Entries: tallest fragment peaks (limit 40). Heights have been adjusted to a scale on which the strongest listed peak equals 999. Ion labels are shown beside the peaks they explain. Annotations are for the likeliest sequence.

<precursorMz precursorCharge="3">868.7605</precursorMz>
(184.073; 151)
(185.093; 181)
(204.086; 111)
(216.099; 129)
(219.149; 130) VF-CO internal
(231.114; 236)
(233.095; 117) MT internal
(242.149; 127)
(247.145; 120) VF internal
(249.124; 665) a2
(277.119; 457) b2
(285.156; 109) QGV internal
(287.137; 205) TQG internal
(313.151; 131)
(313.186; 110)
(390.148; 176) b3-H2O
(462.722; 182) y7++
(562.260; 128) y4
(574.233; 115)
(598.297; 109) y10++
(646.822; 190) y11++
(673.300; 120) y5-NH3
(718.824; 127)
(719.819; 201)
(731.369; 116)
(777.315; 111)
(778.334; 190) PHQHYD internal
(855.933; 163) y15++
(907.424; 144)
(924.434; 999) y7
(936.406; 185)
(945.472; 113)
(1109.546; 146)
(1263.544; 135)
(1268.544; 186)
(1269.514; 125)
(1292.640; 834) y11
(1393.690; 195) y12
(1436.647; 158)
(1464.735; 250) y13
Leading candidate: EFMTTQGVFVATPTGIPHQHYDK 0.90
Calculated monoisotopic mass: 2603.2479 Da; Error: +4.5 ppm; Bond coverage: 8 of 22; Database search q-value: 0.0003

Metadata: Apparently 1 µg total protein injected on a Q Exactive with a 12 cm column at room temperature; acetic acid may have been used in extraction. Cleaved with trypsin. Peptide fragmentation: HCD.